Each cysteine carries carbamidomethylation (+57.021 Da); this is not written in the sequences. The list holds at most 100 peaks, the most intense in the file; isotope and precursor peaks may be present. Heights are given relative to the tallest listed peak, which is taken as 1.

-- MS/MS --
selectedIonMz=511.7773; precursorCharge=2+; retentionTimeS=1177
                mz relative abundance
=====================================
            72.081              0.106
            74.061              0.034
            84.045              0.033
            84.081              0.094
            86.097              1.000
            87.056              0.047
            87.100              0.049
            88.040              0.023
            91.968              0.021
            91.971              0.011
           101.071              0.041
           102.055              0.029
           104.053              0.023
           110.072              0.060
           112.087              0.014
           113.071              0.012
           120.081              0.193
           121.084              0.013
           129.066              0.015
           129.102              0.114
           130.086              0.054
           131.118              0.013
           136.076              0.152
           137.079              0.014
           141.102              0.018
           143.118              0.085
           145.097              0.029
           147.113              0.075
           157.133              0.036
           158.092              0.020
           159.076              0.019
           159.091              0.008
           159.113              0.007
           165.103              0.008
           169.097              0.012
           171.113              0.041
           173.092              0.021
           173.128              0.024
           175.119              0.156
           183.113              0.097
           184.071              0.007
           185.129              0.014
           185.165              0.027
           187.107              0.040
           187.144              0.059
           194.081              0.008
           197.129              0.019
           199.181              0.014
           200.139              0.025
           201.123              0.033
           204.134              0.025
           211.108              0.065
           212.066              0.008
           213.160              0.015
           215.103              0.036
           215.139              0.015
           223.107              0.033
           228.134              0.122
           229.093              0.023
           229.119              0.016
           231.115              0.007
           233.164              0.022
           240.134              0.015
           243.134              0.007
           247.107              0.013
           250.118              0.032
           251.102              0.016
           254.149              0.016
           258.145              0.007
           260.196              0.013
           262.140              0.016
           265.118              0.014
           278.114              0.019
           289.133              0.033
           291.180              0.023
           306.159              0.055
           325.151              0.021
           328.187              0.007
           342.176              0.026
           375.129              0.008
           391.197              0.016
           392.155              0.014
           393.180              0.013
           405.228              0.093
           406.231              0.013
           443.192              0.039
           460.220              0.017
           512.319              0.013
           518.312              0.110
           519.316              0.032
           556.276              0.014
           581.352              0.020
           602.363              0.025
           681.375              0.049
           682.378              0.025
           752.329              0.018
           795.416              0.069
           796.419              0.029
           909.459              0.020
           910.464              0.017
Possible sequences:
1. LNNYLVMR 99%
Formula: C45H75N13O12S
Calculated mass: 1021.5379 Da
Precursor error: +2.1 ppm
Bonds covered: 7 of 7
Matched peaks:
| m/z | ion |
|---|---|
| 86.097 | immonium L/I |
| 175.119 | y1 |
| 136.076 | immonium Y |
| 228.134 | b2 |
| 518.312 | y4 |
| 72.081 | immonium V |
| 405.228 | y3 |
| 795.416 | y6 |
| 211.108 | b2-NH3 |
| 306.159 | y2 |
| 87.100 | immonium L/I isotope |
| 681.375 | y5 |
| 87.056 | immonium N |
| 289.133 | y2-NH3 |
| 250.118 | internal NY-CO |
| 519.316 | y4 isotope |
| 796.419 | y6 isotope |
| 185.165 | internal LV-CO |
| 342.176 | b3 |
| 200.139 | a2 |
| 682.378 | y5 isotope |
| 229.093 | internal NN |
| 104.053 | immonium M |
| 325.151 | b3-NH3 |
| 158.092 | y1-NH3 |
| 909.459 | y7 |
| 278.114 | internal NY |
| 910.464 | y7 isotope |
| 391.197 | internal NYL |
| 213.160 | internal LV |
| 137.079 | immonium Y isotope |
| 392.155 | internal NNY |
| 112.087 | immonium R-NH3 |
| 406.231 | y3 isotope |
| 231.115 | internal VM |

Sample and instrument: Cleavage enzyme: trypsin. Acquisition: HCD on Q Exactive.